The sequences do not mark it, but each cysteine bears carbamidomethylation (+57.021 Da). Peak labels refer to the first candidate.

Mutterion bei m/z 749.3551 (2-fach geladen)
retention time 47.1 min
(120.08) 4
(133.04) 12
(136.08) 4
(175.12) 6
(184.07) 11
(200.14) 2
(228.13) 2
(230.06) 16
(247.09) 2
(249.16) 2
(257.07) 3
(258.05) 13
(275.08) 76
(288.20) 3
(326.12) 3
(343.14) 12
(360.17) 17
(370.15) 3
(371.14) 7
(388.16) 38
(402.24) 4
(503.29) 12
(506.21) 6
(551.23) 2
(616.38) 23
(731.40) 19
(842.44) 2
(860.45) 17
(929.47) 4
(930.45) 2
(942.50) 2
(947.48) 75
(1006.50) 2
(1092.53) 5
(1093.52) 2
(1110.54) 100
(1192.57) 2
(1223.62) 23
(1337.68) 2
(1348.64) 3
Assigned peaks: [(175.12, "y1 +R"), (288.20, "y2 +L"), (402.24, "y3 +N"), (503.29, "y4 +T"), (616.38, "y5 +I"), (731.40, "y6 +D"), (860.45, "y7 +E"), (947.48, "y8 +S"), (1110.54, "y9 +Y"), (1223.62, "y10 +I"), (275.08, "b2 +CN"), (388.16, "b3 +I"), (551.23, "b4 +Y"), (842.44, "y7-H2O"), (929.47, "y8-H2O"), (930.45, "y8-NH3"), (1092.53, "y9-H2O"), (1093.52, "y9-NH3"), (257.07, "b2-H2O"), (258.05, "b2-NH3"), (370.15, "b3-H2O"), (371.14, "b3-NH3"), (133.04, "a1"), (247.09, "a2"), (360.17, "a3"), (200.14, "internal NI-CO"), (228.13, "internal NI"), (136.08, "imm Y")]
Putative peptide: CNIYSEDITNLR, probability 99%
Modifications: only the fixed ones
Monoisotopic mass: 1496.6929 Da
Precursor error: +1.8 ppm
Explained intensity: 88%
Cleavages seen: 10 of 11
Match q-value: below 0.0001
Protein: alpha-glucosidase (SMACR_08660, A0A8S8ZKC9)

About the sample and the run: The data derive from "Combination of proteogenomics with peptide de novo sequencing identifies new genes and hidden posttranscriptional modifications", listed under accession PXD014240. The sample originates from Sordaria macrospora. Sample details: strain: R19027 (wild type); genotype: wild type; genome: PRJNA391581; material: mycelium; time: 7 days; medium: BMM liquid medium; method: trypsin digestion, pH 8. Protein digestion was performed with trypsin.